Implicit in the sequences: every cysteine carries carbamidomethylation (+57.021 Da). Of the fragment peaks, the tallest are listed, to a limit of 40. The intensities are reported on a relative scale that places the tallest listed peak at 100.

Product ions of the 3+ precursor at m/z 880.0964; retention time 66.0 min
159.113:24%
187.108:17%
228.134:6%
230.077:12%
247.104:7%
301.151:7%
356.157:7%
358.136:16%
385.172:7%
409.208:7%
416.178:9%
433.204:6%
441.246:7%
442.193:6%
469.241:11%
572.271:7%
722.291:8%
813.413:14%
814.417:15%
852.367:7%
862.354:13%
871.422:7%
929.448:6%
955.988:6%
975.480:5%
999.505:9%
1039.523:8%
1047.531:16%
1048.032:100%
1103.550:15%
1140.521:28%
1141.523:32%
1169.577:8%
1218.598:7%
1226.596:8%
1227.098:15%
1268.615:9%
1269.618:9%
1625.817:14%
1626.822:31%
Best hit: SVNDQPSGN[Deamidated]LPFLKPDDIQYFDK
Estimated probability: 90%
Theoretical neutral mass: 2637.2599 Da | Intensity explained: 65% | Bonds covered: 12 of 22 | Organism: Homo sapiens | Order taken from the database: S1-V2, G8-L10, P11-L13, P15-D17, I18-Q19, F21-K23
Fragment ions: {"y3": 409.208, "y4": 572.271, "y6": 813.413, "y9": 1140.521, "y10": 1268.615, "y13": 1625.817, "y16^2+": 955.988, "y17^2+": 999.505, "y18^2+": 1048.032, "y21^2+": 1226.596, "b2": 187.108, "b3": 301.151, "b4": 416.178, "y19-17^2+": 1103.550, "a2": 159.113, "int(ND)": 230.077, "int(NDQ)": 358.136, "y9 13C": 1141.523, "y21^2+ 13C": 1227.098, "y10 13C": 1269.618}

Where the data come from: Taxon: Homo sapiens. Recorded for this sample: strain: JVM2; material: nuclear protein extract; genotype: BioID2-SOX11 fusion; treatment: doxycycline 0.1 ug/mL and biotin 50 uM; time: 24 h; extract: streptavidin pull-down of biotinylated proteins. Peptides were produced with trypsin as the protease. These are HCD spectra acquired on Orbitrap Fusion Lumos.